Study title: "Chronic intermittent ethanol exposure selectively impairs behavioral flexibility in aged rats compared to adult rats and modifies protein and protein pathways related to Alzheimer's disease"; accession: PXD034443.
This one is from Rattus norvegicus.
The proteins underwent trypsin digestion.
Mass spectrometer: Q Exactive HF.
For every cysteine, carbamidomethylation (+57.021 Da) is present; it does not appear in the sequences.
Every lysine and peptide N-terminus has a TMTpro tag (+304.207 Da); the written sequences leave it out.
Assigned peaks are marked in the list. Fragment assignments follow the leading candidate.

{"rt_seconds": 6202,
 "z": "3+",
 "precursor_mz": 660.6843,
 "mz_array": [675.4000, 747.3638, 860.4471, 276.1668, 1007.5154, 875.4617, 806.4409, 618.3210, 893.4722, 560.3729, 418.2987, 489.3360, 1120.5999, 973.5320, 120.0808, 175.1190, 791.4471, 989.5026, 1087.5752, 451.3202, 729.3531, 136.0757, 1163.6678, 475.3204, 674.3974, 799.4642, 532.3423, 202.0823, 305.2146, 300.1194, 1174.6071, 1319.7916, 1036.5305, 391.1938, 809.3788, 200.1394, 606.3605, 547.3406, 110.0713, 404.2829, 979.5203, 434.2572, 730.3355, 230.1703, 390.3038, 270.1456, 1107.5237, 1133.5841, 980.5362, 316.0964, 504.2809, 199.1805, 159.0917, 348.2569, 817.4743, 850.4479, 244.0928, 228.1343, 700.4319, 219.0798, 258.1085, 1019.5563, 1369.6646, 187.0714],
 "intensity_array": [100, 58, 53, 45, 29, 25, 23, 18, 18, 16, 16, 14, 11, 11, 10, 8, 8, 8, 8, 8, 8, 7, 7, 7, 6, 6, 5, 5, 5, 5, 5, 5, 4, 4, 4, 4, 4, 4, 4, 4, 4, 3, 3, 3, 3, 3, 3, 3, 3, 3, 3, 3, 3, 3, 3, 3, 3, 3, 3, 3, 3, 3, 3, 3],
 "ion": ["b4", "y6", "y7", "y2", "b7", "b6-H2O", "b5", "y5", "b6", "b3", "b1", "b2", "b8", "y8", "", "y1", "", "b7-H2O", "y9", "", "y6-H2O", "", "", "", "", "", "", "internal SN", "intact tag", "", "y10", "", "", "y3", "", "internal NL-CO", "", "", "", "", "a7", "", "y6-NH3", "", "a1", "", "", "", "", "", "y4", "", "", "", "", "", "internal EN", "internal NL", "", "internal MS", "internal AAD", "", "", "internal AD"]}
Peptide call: IAADMSNLIENLDTR
Reliability: 99%
Runners-up: none
Modified residues: only the fixed ones; Molecular formula: C77[13C]7H143N21[15N]2O29S; Error: -0.4 ppm; Explained intensity: 78%; Bonds covered: 14 of 14; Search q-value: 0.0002; From protein: Phospholipase D1 (Pld1, P70496); Residues: 17-31; Protein's organism: Rattus norvegicus; Measured neutral mass: 1979.031 Da